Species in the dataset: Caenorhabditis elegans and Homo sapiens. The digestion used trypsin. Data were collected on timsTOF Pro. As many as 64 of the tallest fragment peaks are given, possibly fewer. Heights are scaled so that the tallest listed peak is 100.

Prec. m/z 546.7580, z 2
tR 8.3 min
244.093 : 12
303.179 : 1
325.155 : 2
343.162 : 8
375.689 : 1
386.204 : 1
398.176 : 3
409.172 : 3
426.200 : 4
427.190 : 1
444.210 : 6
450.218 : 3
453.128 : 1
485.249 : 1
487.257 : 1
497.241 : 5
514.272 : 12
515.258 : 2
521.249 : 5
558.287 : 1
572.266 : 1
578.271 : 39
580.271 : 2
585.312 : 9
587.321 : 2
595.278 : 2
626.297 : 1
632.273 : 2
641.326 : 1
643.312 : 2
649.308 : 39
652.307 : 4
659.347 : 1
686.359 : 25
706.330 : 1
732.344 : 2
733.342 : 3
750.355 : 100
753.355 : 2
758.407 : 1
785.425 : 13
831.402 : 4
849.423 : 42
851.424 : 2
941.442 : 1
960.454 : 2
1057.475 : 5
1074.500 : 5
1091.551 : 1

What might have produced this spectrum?
* DQVTAGAM[+15.9949]QR (0.99)

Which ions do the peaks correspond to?
mz,ion
750.355,y7
849.423,y8
649.308,y6
578.271,y5
686.359,y7-CH4SO
785.425,y8-CH4SO
514.272,y5-CH4SO
244.093,b2
585.312,y6-CH4SO
343.162,b3
444.210,b4
521.249,y4
497.241,b5-H2O
426.200,b4-H2O
831.402,y8-H2O
450.218,y3
632.273,y6-NH3
643.312,b7
960.454,y9-NH3
732.344,y7-H2O
325.155,y6++
303.179,y2
572.266,b6